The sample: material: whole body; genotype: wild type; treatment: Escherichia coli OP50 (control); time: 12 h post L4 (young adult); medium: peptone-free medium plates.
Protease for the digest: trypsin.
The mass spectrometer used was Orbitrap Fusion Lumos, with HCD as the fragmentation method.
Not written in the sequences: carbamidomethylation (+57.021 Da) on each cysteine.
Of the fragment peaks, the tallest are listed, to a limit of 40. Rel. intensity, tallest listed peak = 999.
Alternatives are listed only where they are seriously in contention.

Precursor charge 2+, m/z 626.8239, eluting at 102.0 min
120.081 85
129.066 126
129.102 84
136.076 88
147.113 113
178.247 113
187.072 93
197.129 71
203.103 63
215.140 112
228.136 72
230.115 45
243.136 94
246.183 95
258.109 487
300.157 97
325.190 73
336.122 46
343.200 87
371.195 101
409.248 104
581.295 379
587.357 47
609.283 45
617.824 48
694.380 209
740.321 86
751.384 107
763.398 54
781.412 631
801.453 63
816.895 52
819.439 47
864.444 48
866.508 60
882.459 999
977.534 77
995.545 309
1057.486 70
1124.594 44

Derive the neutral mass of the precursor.
1251.633 Da, found by subtracting 1.00728 from the m/z and multiplying the difference by 2.

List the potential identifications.
AGELTSLGDYVK
Estimated confidence: 0.99

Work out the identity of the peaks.
129.07 → b2
129.10 → y1-H2O
136.08 → imm. Y
147.11 → y1
187.07 → internal-GE
197.13 → internal-LT-H2O
215.14 → internal-LT
230.12 → a3
243.14 → internal-EL
246.18 → y2
258.11 → b3
300.16 → internal-GEL
336.12 → internal-GDY
343.20 → a4
371.20 → b4
409.25 → y3
581.30 → y5
617.82 → p-H2O++
694.38 → y6
763.40 → y7-H2O
781.41 → y7
864.44 → y8-H2O
882.46 → y8
977.53 → y9-H2O
995.55 → y9
1124.59 → y10

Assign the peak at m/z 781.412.
m/z 781.412 is labelled y7, which refers to the last 7 residues (SLGDYVK), charge 1+.

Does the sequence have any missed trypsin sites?
None.

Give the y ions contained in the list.
y1, y2, y3, y5, y6, y7, y8, y9 and y10.

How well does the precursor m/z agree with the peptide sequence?
A theoretical m/z of 626.8246 puts the error at -1.1 ppm.